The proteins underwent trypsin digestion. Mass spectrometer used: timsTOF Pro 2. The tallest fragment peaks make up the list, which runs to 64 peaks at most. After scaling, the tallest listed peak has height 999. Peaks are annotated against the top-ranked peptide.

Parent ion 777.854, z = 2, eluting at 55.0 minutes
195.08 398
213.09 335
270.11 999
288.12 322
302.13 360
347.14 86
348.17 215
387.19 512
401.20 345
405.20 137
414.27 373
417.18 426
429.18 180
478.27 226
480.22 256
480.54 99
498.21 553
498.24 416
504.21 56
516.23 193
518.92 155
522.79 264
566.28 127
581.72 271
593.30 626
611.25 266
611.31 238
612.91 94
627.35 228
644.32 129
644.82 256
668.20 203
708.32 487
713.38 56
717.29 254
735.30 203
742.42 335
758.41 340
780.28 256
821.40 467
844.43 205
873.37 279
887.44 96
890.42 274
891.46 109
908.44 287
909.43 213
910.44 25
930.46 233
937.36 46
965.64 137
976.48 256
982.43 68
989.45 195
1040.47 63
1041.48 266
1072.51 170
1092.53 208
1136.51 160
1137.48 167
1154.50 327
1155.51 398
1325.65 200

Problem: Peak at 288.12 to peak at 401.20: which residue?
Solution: The residue mass of leucine or isoleucine (L/I) is 113.08, which matches the gap of 113.08.

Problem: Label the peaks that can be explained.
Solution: 270.11 = b3-18, 593.30 = y5, 498.21 = b5-18, 387.19 = int. TGLD, 708.32 = y6, 821.40 = y7, 1155.51 = y10 isotope, 414.27 = y4-64, 401.20 = b4, 213.09 = b2-18, 1154.50 = y10, 288.12 = b3, 908.44 = y8, 890.42 = y8-18, 478.27 = y4, 516.23 = b5, 1137.48 = y10-17, 1136.51 = y10-18, 644.32 = y6-64

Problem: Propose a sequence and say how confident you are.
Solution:
#1 (ac)-STGLDMSLDDM(ox)IAK (prob. 0.99)